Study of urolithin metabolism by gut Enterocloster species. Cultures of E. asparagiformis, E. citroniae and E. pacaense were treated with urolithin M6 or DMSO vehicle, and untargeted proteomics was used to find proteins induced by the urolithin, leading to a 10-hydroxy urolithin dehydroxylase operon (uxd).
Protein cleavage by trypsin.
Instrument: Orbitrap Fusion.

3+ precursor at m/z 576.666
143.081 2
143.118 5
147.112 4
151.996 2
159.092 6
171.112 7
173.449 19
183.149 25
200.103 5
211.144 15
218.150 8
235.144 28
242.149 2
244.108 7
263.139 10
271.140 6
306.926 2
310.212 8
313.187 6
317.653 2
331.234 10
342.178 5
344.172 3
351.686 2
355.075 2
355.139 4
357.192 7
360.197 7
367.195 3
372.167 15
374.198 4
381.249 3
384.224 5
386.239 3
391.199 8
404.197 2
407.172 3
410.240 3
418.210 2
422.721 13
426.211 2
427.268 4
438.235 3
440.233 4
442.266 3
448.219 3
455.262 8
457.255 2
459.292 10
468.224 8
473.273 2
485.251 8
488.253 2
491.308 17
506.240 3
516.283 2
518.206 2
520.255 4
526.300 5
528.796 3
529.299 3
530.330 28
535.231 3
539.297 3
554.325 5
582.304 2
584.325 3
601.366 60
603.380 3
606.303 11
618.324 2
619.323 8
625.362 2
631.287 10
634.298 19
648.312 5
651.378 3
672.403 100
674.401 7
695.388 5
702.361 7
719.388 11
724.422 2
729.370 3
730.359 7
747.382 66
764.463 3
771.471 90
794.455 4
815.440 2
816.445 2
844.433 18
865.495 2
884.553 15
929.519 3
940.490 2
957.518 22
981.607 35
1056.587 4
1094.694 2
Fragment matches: {"internal AA": 143.081, "internal VA-CO": 143.118, "y1": 147.112, "immonium W": 159.092, "internal VA": 171.112, "internal LP-CO": 183.149, "internal AQ": 200.103, "internal LP": 211.144, "y2": 218.150, "a2": 235.144, "internal QL": 242.149, "internal GW": 244.108, "b2": 263.139, "internal AAQ": 271.140, "internal PIV": 310.212, "internal AQL": 313.187, "y3": 331.234, "internal AAAQ": 342.178, "internal GWL": 357.192, "internal QGW": 372.167, "internal PIVA": 381.249, "internal AAQL": 384.224, "y8 2+": 386.239, "b3": 391.199, "y4-NH3": 442.266, "b4": 448.219, "y4": 459.292, "internal QGWL": 485.251, "y10 2+": 491.308, "y5": 530.330, "y6": 601.366, "a5": 606.303, "b5": 634.298, "y7": 672.403, "a6": 719.388, "b6-H2O": 729.370, "b6-NH3": 730.359, "b6": 747.382, "y8": 771.471, "a7": 816.445, "b7": 844.433, "y9": 884.553, "a8": 929.519, "b8-NH3": 940.490, "b8": 957.518, "y10": 981.607, "b9": 1056.587, "y11": 1094.694}
Best hit: YVQGWLPIVAAAQLAK, probability 99%
Modifications: none
Molecular formula: C83H130N20O20
Intensity explained: 78%
Bonds covered: 14 of 15
Observed mass: 1726.976 Da